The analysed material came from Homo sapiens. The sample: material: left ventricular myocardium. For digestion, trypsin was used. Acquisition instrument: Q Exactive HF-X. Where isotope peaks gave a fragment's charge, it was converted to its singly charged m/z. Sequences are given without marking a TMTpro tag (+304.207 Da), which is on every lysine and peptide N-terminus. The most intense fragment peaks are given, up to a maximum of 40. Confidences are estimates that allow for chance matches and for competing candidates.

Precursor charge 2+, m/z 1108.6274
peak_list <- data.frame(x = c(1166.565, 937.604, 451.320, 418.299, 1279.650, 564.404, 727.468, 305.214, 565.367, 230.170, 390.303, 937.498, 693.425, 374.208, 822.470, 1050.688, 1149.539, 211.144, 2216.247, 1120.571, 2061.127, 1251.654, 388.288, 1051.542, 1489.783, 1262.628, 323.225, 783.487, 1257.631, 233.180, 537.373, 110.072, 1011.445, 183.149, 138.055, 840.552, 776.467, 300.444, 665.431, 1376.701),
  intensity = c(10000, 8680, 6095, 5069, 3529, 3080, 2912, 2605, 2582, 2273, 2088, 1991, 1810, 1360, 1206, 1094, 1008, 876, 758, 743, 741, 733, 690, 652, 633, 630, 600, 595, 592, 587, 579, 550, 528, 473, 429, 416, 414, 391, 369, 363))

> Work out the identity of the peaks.
y1 +K at 451.320 | y2 +L at 564.404 | y3 +Y at 727.468 | y4 +L at 840.552 | y5 +P at 937.604 | y6 +I at 1050.688 | b1 +L at 418.299 | b2 +F at 565.367 | b3 +Q at 693.425 | b4 +E at 822.470 | b5 +D at 937.498 | b6 +N at 1051.542 | b7 +D at 1166.565 | b8 +I at 1279.650 | b9 +P at 1376.701 | b10 +L at 1489.783 | b7-NH3 at 1149.539 | b8-NH3 at 1262.628 | a1 at 390.303 | a2 at 537.373 | a3 at 665.431 | a8 at 1251.654 | prec at 2216.247 | int IP-CO at 183.149 | int IP at 211.144 | int PLY at 374.208 | tag ion at 305.214

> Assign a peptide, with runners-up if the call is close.
LFQEDNDIPLYLK
Conf.: near certain